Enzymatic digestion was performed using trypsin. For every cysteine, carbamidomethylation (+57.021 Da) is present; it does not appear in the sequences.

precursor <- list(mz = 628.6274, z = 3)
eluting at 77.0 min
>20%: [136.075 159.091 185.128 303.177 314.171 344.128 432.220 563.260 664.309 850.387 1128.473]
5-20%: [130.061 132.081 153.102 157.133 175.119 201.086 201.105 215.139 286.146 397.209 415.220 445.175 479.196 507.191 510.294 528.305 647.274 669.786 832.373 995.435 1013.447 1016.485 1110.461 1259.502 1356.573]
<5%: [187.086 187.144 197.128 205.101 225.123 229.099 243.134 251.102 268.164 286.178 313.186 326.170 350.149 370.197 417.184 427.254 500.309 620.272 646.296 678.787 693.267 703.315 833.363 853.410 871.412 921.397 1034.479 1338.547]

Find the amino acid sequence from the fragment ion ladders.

A neutral mass of 1882.860 Da follows from the precursor at m/z 628.6274 with charge 3+.

y ladder as read from the C-terminus, with water plus a proton (19.018) as the base:
y1 175.119: +156.101 = R
y2 303.177: +128.058 = Q
y3 432.220: +129.043 = E
y4 563.260: +131.040 = M
y5 664.309: +101.049 = T
y6 850.387: +186.078 = W
y7 1013.447: +163.060 = Y
y8 1128.473: +115.026 = D
y9 1259.502: +131.029 = M
y10 1356.573: +97.071 = P
MH+ minus the last y ion: 527.29 = residues not identified by this step

b series (read from the N-terminus; start 1.007, a proton):
b2 185.128: +184.121 = a gap that fits A + L/I (order open)
b3 314.171: +129.043 = E
b4 427.254: +113.083 = L/I
b5 528.305: +101.051 = T
b? 871.412: +343.107 = residues not identified by this step
b? 1034.479: +163.067 = Y

These steps get as far as {184.121}ELTPMDYWTMEQR, leaving the gaps open. Each L may be isoleucine.

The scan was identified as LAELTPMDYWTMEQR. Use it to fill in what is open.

184.121: LA, 184.121 by calculation
Peptide mass: 1882.859 Da (calculated).

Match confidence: high
Assignments:
y5	664.309
imm(W)	159.091
y6	850.387
y4	563.260
imm(Y)	136.075
int. PMD	344.128
y2	303.177
b3	314.171
y8	1128.473
b2	185.128
y3	432.220
y7	1013.447
a2	157.133
y1	175.119
int. LT	215.139
int. PMDY	507.191
int. AELT	415.220
int. TPMD	445.175
b5-H2O	510.294
y6-H2O	832.373
int. PM-CO	201.105
y10	1356.573
y9	1259.502
y8-H2O	1110.461
b5	528.305
int. AE	201.086
y7-H2O	995.435
b9-H2O	1016.485
y5-NH3	647.274
y10-H2O++	669.786
y2-NH3	286.146
int. PMDYW	693.267
int. PM	229.099
y10-H2O	1338.547
b4	427.254
b9	1034.479
y5-H2O	646.296
int. EL	243.134
b8-H2O	853.410
y10++	678.787
int. LT-H2O	197.128
y6-NH3	833.363
y6-NH3++	417.184
int. EL-H2O	225.123
b8	871.412
int. LT-CO	187.144
a5	500.309
int. YW	350.149
a3	286.178